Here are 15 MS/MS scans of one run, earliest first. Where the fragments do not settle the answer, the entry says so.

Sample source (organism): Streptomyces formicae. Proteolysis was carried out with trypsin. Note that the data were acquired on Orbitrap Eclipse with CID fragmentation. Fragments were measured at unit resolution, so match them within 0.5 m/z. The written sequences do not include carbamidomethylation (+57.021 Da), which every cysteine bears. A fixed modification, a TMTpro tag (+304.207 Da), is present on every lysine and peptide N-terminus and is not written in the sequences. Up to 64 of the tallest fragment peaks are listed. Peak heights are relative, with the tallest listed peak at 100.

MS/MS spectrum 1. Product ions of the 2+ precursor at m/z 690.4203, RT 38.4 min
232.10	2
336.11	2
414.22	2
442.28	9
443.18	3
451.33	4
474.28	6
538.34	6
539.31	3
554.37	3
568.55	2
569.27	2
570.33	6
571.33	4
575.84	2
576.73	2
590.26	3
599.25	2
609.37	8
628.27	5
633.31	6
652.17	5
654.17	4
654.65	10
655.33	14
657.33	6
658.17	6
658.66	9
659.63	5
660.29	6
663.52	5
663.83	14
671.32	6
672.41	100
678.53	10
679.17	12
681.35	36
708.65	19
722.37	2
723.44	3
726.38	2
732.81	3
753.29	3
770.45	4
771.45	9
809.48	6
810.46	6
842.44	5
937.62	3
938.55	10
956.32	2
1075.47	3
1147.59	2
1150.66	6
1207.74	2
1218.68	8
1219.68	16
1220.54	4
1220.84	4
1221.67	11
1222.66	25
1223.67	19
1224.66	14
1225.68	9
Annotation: y1 +K 451.33, y2 +S 538.34, y3 +A 609.37, y4 +I 722.37, y5 +S 809.48, y6 +Q 937.62, b1 +H 442.28, b2 +Q 570.33, b3 +S 657.33, b4 +I 770.45, b4-NH3 753.29, a1 414.22, precursor-H2O^2 681.35, b1+i 443.18, y2+i 539.31
Peptide: HQSIASK via the M+1 peak
Match confidence: high, 85%
Theoretical neutral mass: 1377.8225 Da; Bonds covered: 6 of 6; Source protein: Large ribosomal subunit protein uL23 (rplW, A0A291QEF4); Protein's organism: Streptomyces formicae

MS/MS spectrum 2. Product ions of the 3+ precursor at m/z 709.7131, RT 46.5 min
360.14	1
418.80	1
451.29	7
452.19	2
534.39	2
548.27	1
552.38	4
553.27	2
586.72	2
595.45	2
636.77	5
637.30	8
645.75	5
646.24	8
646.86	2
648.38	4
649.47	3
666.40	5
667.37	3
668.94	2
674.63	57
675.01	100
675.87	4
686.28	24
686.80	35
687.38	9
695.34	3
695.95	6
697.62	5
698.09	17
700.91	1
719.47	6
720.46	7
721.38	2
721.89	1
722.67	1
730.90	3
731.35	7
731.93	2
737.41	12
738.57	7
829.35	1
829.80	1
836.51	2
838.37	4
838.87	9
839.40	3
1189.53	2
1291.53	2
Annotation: y1 +K 451.29, y2 +T 552.38, y3 +N 666.40, y4 +A 737.41, y5 +V 836.51, b9 1189.53, b10^2 +T 645.75, b11^2 +V 695.34, b12^2 +A 730.90, b14^2 +NT 838.87, y2-H2O 534.39, y3-H2O 648.38, y4-H2O 719.47, y4-NH3 720.46, y10-H2O^2 675.01, b10-H2O^2 636.77, b11-H2O^2 686.80, y1+i 452.19, y2+i 553.27, y3+i 667.37, y4-NH3+i 721.38, y4+i 738.57
Peptide: ATAPDDEGQTVANTK via the M+1 peak
Match confidence: very high, 99%
Theoretical neutral mass: 2125.1148 Da; Bonds covered: 6 of 14; Source protein: RNA helicase (KY5_5274c, A0A291QFB0); Protein's organism: Streptomyces formicae

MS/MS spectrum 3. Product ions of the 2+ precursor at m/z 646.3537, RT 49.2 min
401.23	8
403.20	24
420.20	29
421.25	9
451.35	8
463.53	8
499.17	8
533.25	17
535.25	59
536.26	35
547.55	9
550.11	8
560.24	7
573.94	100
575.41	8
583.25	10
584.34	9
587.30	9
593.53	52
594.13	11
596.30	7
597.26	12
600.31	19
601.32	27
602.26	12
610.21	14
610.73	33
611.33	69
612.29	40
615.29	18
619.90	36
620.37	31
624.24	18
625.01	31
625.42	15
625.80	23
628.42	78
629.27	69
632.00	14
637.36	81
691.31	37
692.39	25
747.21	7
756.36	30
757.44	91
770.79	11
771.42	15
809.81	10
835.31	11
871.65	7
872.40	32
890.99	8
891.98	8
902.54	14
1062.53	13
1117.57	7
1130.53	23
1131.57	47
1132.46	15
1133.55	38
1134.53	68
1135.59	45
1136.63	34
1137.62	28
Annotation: y6 600.31, y8 +GV 756.36, y9 +D 871.65, b1 +D 420.20, b2 +D 535.25, b4 +GV 691.31, y6-NH3 583.25, b1+i 421.25
Peptide: DDGVPLGTGR via the M+1 peak
Match confidence: very low, 35%

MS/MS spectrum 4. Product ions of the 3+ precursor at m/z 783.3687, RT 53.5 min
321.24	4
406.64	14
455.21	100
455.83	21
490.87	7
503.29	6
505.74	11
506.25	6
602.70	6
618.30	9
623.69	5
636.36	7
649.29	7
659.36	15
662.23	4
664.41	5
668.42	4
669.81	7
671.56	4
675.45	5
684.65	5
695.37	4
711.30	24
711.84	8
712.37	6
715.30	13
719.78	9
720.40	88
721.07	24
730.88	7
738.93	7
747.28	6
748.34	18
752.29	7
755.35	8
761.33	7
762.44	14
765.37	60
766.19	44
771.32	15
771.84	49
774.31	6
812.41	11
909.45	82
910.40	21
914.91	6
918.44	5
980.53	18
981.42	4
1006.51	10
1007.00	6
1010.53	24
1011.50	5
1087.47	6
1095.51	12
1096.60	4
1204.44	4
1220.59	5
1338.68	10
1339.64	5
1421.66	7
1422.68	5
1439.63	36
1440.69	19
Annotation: -
Peptide: not identified

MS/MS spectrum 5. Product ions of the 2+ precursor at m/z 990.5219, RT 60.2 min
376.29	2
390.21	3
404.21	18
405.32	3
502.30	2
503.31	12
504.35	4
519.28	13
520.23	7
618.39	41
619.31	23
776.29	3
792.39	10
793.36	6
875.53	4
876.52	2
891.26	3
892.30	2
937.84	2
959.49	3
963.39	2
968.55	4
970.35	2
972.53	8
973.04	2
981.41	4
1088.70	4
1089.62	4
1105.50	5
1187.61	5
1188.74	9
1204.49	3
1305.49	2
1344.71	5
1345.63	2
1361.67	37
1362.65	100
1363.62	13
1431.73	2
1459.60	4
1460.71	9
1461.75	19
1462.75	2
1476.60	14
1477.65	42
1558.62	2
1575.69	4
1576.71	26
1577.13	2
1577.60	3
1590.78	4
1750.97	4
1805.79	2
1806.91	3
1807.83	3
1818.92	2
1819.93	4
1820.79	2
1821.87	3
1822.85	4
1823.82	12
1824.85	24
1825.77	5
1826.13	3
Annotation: -
Peptide: not identified

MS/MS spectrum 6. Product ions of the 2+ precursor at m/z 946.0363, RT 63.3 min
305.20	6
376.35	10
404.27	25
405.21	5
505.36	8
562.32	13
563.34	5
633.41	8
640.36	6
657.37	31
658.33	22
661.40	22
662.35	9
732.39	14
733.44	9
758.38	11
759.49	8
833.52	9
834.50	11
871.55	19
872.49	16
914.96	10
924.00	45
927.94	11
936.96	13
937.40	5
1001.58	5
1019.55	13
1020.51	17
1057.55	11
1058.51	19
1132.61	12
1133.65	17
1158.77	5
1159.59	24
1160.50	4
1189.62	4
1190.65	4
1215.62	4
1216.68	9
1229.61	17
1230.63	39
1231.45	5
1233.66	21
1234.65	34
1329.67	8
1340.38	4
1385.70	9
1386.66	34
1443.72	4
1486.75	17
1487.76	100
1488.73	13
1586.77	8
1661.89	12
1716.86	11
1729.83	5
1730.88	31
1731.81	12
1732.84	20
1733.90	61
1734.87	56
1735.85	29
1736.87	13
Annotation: y6 657.37, y7 +T 758.38, y8 +L 871.55, y10 +GE 1057.55, y11 +T 1158.77, y12 +A 1229.61, y14 +GV 1385.70, y15 +T 1486.75, b1 +V 404.27, b2 +T 505.36, b3 +G 562.32, b4 +V 661.40, b5 +A 732.39, b6 +T 833.52, b8 +GE 1019.55, b9 +L 1132.61, b10 +T 1233.66, y6-NH3 640.36, b8-H2O 1001.58, b10-H2O 1215.62, a1 376.35, a4 633.41, b1+i 405.21, b3+i 563.34, b4+i 662.35, b5+i 733.44
Peptide: VTGVATGELTPGQVTR via the M+1 peak
Match confidence: very high, 98%
Theoretical neutral mass: 1889.0543 Da; Bonds covered: 9 of 15; Source protein: ATP-dependent helicase DinG (KY5_5930, A0A291QHB8); Protein's organism: Streptomyces formicae

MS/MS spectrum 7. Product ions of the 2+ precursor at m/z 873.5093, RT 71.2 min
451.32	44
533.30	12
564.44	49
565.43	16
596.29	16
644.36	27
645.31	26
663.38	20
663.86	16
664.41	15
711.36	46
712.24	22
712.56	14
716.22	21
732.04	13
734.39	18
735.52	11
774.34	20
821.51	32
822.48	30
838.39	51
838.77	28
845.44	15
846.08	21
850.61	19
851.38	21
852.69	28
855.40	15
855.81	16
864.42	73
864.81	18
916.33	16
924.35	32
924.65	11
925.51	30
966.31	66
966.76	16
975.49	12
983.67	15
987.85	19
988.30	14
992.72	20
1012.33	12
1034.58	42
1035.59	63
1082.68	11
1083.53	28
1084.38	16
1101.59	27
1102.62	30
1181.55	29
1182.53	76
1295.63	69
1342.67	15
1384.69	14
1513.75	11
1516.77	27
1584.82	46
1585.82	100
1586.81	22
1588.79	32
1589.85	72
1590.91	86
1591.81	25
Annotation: y1 +K 451.32, y2 +L 564.44, y3 +V 663.38, y4 +A 734.39, y5 +S 821.51, y7 +NV 1034.58, b3 +GYA 596.29, b4 +D 711.36, b6 +NV 924.35, b9 +SAV 1181.55, y2+i 565.43, b4+i 712.24, y4+i 735.52
Peptide: GYADNVSAVLK via the M+1 peak
Match confidence: moderate, 70%
Next best: GYADN[+0.9840]VSAVLK [very low, 30%]
Source protein: Oligopeptide ABC transporter, periplasmic oligopeptide-binding protein OppA (KY5_0067, A0A291Q0Q4); Protein's organism: Streptomyces formicae

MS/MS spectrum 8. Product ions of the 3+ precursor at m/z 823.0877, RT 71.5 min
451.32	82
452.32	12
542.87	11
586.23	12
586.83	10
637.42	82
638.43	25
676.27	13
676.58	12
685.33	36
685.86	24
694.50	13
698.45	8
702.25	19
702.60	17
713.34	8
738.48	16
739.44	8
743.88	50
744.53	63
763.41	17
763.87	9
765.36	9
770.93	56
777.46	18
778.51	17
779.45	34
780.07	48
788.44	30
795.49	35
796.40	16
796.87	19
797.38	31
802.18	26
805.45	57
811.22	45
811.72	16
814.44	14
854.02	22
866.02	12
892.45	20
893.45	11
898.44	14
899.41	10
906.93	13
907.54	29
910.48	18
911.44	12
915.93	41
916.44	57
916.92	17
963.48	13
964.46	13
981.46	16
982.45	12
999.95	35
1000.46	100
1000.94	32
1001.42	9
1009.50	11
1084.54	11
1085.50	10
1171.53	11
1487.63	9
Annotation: y1 +K 451.32, y2 +W 637.42, y3 +T 738.48, y4 +G 795.49, y5 +N[+0.9840] 910.48, y6 +A 981.46, b3 +ETY 698.45, b5 +TV 898.44, b7 +DA 1084.54, b8 +S 1171.53, b8^2 586.23, b10^2 +SE 694.50, b11^2 +V 743.88, b12^2 +A 779.45, b15^2 +N[+0.9840]GT 915.93, y4-H2O 777.46, y5-H2O 892.45, y6-H2O 963.48, y6-NH3 964.46, b10-H2O^2 685.33, b15-H2O^2 906.93, b16-H2O^2 999.95, y1+i 452.32, y2+i 638.43, y3+i 739.44, y4+i 796.40, y5-H2O+i 893.45, b5+i 899.41, y5+i 911.44, y6+i 982.45
Peptide: ETYTVDASSEVAN[+0.9840]GTWK
Match confidence: very high, 98%
Theoretical neutral mass: 2466.2411 Da; Bonds covered: 11 of 16; Source protein: Neutral metalloproteinase (KY5_5586c, A0A291QGJ2); Protein's organism: Streptomyces formicae

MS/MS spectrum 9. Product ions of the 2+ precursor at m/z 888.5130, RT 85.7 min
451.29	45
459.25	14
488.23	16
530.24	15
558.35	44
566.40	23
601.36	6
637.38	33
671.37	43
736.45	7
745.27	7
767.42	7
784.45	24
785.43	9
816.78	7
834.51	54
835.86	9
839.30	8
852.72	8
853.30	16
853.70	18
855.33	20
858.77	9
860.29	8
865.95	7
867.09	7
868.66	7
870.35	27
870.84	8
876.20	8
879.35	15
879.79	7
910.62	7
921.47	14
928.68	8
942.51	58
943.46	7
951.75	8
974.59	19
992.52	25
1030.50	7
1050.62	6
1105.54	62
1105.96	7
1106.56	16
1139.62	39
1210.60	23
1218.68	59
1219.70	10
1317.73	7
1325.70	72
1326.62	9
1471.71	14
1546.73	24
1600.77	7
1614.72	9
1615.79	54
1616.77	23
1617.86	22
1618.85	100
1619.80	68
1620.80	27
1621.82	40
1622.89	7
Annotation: y1 +K 451.29, y2 +D 566.40, y3 +A 637.38, y4 +F 784.45, y5 +A 855.33, y6 +S 942.51, y7 +Y 1105.54, y8 +L 1218.68, y9 +V 1317.73, b2 +PG 459.25, b3 +V 558.35, b4 +L 671.37, b5 +Y 834.51, b6 +S 921.47, b7 +A 992.52, b8 +F 1139.62, b9 +A 1210.60, b10 +D 1325.70, y4-NH3 767.42, b7-H2O 974.59, a3 530.24, precursor-H2O^2 879.35, y4+i 785.43, y6+i 943.46, y8+i 1219.70, b10+i 1326.62
Peptide: PGVLYSAFADK
Match confidence: very high, 99%
Theoretical neutral mass: 1775.0115 Da; Bonds covered: 9 of 10; Source protein: SD-repeat containing protein B domain-containing protein (KY5_0206c, A0A291Q152); Protein's organism: Streptomyces formicae

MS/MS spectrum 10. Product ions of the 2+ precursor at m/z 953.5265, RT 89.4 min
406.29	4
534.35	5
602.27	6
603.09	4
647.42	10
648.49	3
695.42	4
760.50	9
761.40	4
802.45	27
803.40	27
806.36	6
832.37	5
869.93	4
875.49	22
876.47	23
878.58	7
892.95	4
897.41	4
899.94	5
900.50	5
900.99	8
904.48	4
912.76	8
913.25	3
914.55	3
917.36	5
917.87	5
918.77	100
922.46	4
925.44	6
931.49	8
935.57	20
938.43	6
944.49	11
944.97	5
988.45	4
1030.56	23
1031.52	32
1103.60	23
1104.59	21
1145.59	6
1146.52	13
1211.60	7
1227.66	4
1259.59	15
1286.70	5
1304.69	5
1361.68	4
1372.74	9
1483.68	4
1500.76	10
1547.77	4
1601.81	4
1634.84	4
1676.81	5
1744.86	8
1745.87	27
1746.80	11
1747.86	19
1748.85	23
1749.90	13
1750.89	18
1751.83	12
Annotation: y5 602.27, y7 +TV 802.45, y8 +D 917.36, y9 +L 1030.56, y10 +D 1145.59, b1 +T 406.29, b2 +Q 534.35, b3 +L 647.42, b4 +L 760.50, b5 +D 875.49, b7 +LD 1103.60, y8-NH3 900.50, b9-NH3 1286.70, b3+i 648.49, b4+i 761.40
Peptide: TQLLDLDTVGWSPR via the M+1 peak
Match confidence: high, 95%
Theoretical neutral mass: 1904.0328 Da; Bonds covered: 8 of 13; Source protein: Glycerol kinase (KY5_7303, A0A291QKV0); Protein's organism: Streptomyces formicae

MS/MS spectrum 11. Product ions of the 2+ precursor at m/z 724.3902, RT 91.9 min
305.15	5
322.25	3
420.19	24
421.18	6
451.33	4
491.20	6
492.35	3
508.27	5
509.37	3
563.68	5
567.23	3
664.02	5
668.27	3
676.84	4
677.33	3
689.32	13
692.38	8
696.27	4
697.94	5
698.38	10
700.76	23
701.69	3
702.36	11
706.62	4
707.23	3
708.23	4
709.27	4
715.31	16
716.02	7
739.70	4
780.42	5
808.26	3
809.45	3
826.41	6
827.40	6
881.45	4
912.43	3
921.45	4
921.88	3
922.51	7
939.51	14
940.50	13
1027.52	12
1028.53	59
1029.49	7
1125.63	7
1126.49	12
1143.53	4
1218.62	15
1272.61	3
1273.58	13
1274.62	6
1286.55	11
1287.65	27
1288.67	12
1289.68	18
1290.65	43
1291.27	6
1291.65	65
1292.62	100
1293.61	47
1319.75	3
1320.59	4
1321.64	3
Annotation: y2 +FR 322.25, y3 +W 508.27, y5 +SL 708.23, y8 +FTA 1027.52, b1 +D 420.19, b2 +F 567.23, b3 +T 668.27, b5 +AS 826.41, b6 +L 939.51, b7 +W 1125.63, b8 +F 1272.61, y2-NH3 305.15, y3-NH3 491.20, b5-H2O 808.26, b6-H2O 921.45, b1+i 421.18
Peptide: DFTASLWFR via the M+1 peak
Match confidence: high, 90%
Theoretical neutral mass: 1445.7628 Da; Bonds covered: 8 of 8; Source protein: exo-alpha-sialidase (KY5_6912c, A0A291QJD6); Protein's organism: Streptomyces formicae

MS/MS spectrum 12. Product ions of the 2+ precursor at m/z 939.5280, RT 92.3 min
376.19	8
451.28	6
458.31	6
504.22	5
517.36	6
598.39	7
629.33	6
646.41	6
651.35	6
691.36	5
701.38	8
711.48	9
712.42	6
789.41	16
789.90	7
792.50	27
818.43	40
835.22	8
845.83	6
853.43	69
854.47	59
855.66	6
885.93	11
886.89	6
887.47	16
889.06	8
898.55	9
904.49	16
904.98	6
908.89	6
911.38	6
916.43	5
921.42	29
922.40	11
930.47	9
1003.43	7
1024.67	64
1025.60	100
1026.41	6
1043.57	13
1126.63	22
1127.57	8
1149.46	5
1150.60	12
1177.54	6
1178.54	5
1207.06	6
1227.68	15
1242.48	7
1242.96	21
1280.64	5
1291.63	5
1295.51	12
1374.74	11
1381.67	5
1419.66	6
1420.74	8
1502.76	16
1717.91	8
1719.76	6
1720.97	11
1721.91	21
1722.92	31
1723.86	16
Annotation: y4 458.31, y9 1025.60, y11 +SD 1227.68, y12 +F 1374.74, y13 +Q 1502.76, b1 +A 376.19, b2 +Q 504.22, b3 +F 651.35, b5 +SD 853.43, b9 1291.63, b10 +E 1420.74, a8 1150.60, precursor-H2O^2 930.47, y9+i 1026.41
Peptide: AQFSDPLN[+0.9840]IELGLR
Match confidence: low, 60%
Next best: AQFSDPLNIELGLR via the M+1 peak [very low, 5%]

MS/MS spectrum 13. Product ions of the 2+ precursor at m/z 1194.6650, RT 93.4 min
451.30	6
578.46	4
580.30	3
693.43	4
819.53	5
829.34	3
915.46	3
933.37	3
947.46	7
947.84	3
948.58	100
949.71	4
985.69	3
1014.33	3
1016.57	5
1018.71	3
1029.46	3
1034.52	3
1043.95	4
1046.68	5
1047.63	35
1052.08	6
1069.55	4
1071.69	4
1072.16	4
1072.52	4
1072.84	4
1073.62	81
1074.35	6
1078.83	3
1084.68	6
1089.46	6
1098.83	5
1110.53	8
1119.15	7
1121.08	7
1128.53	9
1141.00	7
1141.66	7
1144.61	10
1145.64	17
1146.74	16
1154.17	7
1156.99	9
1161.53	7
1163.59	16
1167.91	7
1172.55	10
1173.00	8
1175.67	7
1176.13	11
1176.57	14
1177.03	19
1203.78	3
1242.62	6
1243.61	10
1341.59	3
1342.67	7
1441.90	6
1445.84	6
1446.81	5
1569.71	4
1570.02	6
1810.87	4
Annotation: y9 829.34, y12 +GSV 1072.52, y14 +GI 1242.62, b3 +TGD 578.46, b5 +QL 819.53, b7 +GA 947.46, b8 +V 1046.68, b9 +V 1145.64, b8-NH3 1029.46, b9-NH3 1128.53, b13-H2O 1441.90, a8 1018.71
Peptide: TGDQLGAVVGIGSVAGEAAALAR via the M+1 peak
Match confidence: high, 90%
Theoretical neutral mass: 2386.3141 Da; Bonds covered: 7 of 22; Source protein: Putative DNA-binding protein (KY5_7737, A0A291QMU8); Protein's organism: Streptomyces formicae

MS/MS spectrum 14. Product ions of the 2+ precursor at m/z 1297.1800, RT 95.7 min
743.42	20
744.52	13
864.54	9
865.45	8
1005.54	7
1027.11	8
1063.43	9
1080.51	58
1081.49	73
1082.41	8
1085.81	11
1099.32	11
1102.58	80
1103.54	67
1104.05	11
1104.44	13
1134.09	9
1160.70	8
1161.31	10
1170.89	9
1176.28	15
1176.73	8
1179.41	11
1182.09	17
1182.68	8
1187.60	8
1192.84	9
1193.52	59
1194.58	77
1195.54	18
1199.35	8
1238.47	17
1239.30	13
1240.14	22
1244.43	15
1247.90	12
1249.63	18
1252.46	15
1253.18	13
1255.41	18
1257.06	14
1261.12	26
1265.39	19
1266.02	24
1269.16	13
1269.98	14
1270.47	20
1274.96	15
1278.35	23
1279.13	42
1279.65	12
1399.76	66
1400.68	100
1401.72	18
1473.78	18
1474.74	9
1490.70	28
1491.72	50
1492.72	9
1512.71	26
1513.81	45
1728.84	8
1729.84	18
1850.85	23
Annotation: y3 +YEK 743.42, y5 +FD 1005.54, y6 +P 1102.58, y9 +PSL 1399.76, y10 +L 1512.71, y12 +TD 1728.84, b5 864.54, b7 +TD 1080.51, b8 +L 1193.52, b11 +PSL 1490.70, b7-NH3 1063.43, b11-NH3 1473.78, y6+i 1103.54, b11-NH3+i 1474.74
Peptide: TNTGWTDLPSLPFDYEK via the M+1 peak
Match confidence: low, 50%
Next best: TN[+0.9840]TGWTDLPSLPFDYEK [very low, 35%]
Source protein: Putative secreted protein (KY5_4588, A0A291QDM0); Protein's organism: Streptomyces formicae

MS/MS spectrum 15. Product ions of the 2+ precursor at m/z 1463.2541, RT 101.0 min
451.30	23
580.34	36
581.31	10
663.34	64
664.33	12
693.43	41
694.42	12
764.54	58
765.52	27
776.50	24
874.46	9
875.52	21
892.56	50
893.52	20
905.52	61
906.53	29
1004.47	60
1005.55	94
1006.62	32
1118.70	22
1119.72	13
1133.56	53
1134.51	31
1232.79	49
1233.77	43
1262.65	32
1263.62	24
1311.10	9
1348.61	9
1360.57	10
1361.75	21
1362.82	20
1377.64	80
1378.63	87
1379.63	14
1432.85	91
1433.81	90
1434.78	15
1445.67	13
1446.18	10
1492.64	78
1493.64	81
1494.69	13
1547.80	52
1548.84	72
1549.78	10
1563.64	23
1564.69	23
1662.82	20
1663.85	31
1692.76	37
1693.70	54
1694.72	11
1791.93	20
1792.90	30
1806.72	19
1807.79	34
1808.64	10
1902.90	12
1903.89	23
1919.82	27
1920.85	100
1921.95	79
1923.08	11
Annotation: y1 +K 451.30, y2 +E 580.34, y3 +L 693.43, y4 +A 764.54, y5 +Q 892.56, y6 +L 1005.55, y7 +L 1118.70, y8 +N 1232.79, y9 +E 1361.75, y10 +A 1432.85, y11 +D 1547.80, y12 +D 1662.82, y13 +E 1791.93, y14 +E 1920.85, b3 +NED 663.34, b4 +L 776.50, b5 +E 905.52, b6 +V 1004.47, b7 +E 1133.56, b8 +E 1262.65, b9 +D 1377.64, b10 +D 1492.64, b11 +A 1563.64, b12 +E 1692.76, b13 +N 1806.72, b14 +L 1919.82, y5-H2O 874.46, y5-NH3 875.52, y14-NH3 1903.89, b9-NH3 1360.57, b14-NH3 or y14-H2O 1902.90, y2+i 581.31, b3+i 664.33, y3+i 694.42, y4+i 765.52, y5+i 893.52, b5+i 906.53, y6+i 1006.62, y7+i 1119.72, b7+i 1134.51, y8+i 1233.77, b8+i 1263.62, y9+i 1362.82, y10+i 1433.81, b10+i 1493.64, b11+i 1564.69, y14+i 1921.95
Peptide: NEDLEVEEDDAENLLQALEK via the M+1 peak
Match confidence: very high, 98%
Theoretical neutral mass: 2923.4795 Da; Bonds covered: 17 of 19; Source protein: Polyphosphate kinase (ppk, A0A291QBH5); Protein's organism: Streptomyces formicae